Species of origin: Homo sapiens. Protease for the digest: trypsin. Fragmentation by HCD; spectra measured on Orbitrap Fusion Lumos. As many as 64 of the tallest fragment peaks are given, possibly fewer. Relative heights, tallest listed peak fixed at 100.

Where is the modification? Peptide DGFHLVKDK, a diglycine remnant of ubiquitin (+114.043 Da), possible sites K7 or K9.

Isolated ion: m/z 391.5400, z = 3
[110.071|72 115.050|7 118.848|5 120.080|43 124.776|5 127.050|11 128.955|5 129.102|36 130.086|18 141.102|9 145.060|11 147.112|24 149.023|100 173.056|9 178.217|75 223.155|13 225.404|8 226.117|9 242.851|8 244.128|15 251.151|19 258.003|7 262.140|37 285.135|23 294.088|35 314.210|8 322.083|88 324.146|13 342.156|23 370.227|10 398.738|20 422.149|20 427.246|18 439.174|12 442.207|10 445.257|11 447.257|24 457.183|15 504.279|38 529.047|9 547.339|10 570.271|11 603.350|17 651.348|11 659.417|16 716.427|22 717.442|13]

The signal assigned to y1 at 147.112 and y2 at 262.140 is compatible with K7 and not with K9. The residue carrying it is K7: DGFHLVK[GG]DK.

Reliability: 99%
Fragment ions: 110.07: H immonium; 120.08: F immonium; 504.28: y3; 262.14: y2; 129.10: y1-H2O; 147.11: y1; 342.16: internal-GFH; 716.43: y5; 130.09: y1-NH3; 427.25: y6++; 603.35: y4; 457.18: b4; 244.13: y2-H2O; 439.17: b4-H2O; 570.27: b5; 145.06: a2; 173.06: b2